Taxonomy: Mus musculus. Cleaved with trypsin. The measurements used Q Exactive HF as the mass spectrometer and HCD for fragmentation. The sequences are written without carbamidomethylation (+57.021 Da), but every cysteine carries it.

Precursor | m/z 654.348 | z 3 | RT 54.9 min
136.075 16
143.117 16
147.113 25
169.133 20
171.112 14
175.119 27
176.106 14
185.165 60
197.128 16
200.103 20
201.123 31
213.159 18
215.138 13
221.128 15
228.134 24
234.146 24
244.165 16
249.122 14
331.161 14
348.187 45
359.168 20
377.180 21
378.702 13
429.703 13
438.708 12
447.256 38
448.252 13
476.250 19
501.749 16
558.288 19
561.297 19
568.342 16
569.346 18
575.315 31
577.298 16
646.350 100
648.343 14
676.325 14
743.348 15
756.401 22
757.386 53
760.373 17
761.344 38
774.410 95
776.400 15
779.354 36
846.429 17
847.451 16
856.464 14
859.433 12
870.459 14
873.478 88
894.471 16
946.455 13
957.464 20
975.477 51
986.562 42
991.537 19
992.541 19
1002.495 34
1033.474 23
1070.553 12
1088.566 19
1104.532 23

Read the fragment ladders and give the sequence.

Converting the precursor at m/z 654.348 (3+) to neutral mass gives 1960.022 Da.

The y ladder begins at 19.018 (water plus a proton) and is read from the C-terminus:
y1 147.113: +128.095 = K
y2 234.146: +87.033 = S
y3 348.187: +114.041 = N
y4 447.256: +99.069 = V
y5 575.315: +128.059 = Q
y6 646.350: +71.035 = A
y7 774.410: +128.060 = Q
y8 873.478: +99.068 = V
y9 986.562: +113.084 = L/I
What is left from the last y ion to MH+: 974.47 = a stretch that the mass alone does not identify

b ladder as read from the N-terminus, with a proton (1.007) as the base:
b2 249.122: +248.115 = perhaps F + T (order unknown)
b3 377.180: +128.058 = Q
b4 476.250: +99.070 = V
b5 577.298: +101.048 = T
b7 779.354: +202.056 = perhaps D + S (order unknown)
b9 975.477: +196.123 = perhaps P + V (order unknown)
b10 1088.566: +113.089 = L/I

Putting the steps together: <gap 248.115>QVT<gap 202.056><gap 196.123>LVQAQVNSK. This is not a full sequence. L = Leu or Ile.

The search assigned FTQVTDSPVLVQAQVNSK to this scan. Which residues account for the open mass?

FT accounts for the 248.115 gap (calc. 248.116).
DS accounts for the 202.056 gap (calc. 202.059).
PV accounts for the 196.123 gap (calc. 196.121).
The peptide's calculated mass is 1960.027 Da.

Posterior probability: 99%
Peak labels:
* 147.11 = y1
* 234.15 = y2
* 348.19 = y3
* 447.26 = y4
* 575.32 = y5
* 646.35 = y6
* 774.41 = y7
* 873.48 = y8
* 986.56 = y9
* 249.12 = b2
* 377.18 = b3
* 476.25 = b4
* 577.30 = b5
* 779.35 = b7
* 975.48 = b9
* 1088.57 = b10
* 331.16 = y3-17
* 558.29 = y5-17
* 756.40 = y7-18
* 757.39 = y7-17
* 378.70 = y7-18^2
* 359.17 = b3-18
* 761.34 = b7-18
* 957.46 = b9-18
* 1070.55 = b10-18
* 221.13 = a2
* 448.25 = a4
* 648.34 = precursor-18^3
* 169.13 = internal-PV-28
* 185.17 = internal-VL-28
* 197.13 = internal-PV
* 200.10 = internal-QA
* 201.12 = internal-VT
* 213.16 = internal-VL
* 228.13 = internal-QV